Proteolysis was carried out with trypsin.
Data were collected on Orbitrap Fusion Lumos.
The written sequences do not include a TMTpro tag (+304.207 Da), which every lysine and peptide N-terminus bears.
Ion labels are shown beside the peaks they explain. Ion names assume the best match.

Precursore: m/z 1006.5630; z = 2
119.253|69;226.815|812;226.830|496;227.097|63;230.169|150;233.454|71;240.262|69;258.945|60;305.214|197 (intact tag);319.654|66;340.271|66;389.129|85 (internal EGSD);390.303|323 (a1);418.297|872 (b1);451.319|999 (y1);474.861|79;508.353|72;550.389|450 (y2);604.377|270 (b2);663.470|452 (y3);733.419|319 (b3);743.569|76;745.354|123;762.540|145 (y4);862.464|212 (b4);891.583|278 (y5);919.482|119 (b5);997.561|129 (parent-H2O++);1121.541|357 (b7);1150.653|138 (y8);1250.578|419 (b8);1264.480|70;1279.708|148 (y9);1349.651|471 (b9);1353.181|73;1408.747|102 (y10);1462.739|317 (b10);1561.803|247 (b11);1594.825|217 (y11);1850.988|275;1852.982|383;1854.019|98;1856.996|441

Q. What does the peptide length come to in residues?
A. It contains 12 residues.

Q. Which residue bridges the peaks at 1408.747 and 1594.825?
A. A residue mass of 186.079, that of tryptophan (W), matches the observed gap of 186.078.

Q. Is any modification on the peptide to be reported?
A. No modifications to list.

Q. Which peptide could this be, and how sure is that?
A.
1) IWEEGSDEVLVK (confidence 0.99)